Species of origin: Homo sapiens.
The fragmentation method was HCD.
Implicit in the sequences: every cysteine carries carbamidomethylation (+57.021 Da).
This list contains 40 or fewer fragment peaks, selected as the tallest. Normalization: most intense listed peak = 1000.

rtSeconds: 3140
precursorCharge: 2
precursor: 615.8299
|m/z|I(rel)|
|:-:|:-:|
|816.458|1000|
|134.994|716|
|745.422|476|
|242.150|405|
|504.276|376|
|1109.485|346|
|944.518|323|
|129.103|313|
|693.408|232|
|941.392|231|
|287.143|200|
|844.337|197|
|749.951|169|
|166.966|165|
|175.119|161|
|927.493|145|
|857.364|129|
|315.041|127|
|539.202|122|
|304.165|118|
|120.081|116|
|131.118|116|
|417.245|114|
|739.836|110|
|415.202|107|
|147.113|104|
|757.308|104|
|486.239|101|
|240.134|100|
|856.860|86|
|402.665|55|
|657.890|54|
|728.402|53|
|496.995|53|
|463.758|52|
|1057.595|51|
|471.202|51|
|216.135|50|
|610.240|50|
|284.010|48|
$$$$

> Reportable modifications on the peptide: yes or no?
Yes. Modification(s): acetylation on the N-terminus.

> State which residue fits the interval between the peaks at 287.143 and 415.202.
The gap equals 128.059 and corresponds to glutamine (Q), which has a residue mass of 128.059.

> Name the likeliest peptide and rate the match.
[Acetyl]-MLQAQLSLER
Chance of being right: 0.99

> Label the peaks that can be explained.
175.119 y1
242.150 int. LQ
287.143 b2
304.165 y2
415.202 b3
417.245 y3
463.758 y8-18^2
486.239 b4
504.276 y4
728.402 y6-17
745.422 y6
816.458 y7
927.493 b8
944.518 y8
1057.595 y9

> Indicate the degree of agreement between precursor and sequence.
Expected m/z 615.8292; deviation +1.2 ppm.

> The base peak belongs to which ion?
The ion y7 gives the peak at m/z 816.458; it corresponds to the last 7 residues (AQLSLER), charge 1+.

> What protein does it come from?
Cerebellar degeneration-related protein 2 (CDR2, Q01850), residues 204 to 213.